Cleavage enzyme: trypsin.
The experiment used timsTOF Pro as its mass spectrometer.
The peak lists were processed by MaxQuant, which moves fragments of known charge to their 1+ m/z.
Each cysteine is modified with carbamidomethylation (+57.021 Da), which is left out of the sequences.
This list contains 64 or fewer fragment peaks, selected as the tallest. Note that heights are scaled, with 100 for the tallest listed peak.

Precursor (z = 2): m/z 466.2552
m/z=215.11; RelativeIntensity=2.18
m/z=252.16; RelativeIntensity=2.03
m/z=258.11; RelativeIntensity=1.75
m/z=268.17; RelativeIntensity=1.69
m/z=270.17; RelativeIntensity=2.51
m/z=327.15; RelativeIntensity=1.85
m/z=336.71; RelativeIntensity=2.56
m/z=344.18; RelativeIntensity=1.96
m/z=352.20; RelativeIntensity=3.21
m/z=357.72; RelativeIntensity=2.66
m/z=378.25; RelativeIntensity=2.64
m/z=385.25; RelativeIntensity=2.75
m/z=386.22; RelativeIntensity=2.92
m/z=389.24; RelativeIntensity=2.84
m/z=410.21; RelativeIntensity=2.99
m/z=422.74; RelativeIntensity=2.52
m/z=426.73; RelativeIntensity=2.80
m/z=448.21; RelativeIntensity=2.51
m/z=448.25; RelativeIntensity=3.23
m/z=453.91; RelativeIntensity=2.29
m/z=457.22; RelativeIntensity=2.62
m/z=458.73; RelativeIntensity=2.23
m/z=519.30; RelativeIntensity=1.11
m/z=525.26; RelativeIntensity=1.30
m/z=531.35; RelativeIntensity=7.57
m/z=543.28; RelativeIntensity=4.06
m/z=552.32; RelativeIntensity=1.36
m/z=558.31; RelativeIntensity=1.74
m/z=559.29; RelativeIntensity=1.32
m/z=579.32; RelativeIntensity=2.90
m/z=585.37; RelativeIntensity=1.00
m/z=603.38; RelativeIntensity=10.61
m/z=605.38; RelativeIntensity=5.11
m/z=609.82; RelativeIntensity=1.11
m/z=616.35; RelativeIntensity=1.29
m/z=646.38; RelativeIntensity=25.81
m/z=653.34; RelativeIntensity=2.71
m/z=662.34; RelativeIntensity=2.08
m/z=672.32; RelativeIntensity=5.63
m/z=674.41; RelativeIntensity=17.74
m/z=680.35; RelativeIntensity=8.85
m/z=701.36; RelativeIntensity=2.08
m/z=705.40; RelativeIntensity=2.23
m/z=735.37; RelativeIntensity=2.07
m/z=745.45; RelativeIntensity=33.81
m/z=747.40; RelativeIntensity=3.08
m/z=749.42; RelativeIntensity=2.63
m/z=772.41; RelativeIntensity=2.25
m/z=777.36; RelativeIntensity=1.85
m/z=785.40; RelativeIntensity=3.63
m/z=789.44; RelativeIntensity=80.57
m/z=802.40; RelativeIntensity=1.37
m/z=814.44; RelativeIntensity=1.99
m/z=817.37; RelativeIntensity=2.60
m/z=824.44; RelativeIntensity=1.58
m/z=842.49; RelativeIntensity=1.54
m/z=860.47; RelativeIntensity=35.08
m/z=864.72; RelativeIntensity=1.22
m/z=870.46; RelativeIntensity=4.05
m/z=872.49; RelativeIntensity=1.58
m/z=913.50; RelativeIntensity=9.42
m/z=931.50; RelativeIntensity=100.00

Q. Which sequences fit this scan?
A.
1. AADAK[+86.0368]ELK: 90%

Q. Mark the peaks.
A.
m/z 258.11: b3
m/z 386.22: y6-H2O++
m/z 389.24: y3
m/z 525.26: b5-H2O
m/z 543.28: b5
m/z 585.37: y4-H2O
m/z 603.38: y4
m/z 672.32: b6
m/z 674.41: y5
m/z 772.41: y6-NH3
m/z 785.40: b7
m/z 789.44: y6
m/z 860.47: y7
m/z 931.50: p

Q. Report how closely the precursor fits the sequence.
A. Calculation gives m/z 466.2584, hence an error of -6.8 ppm.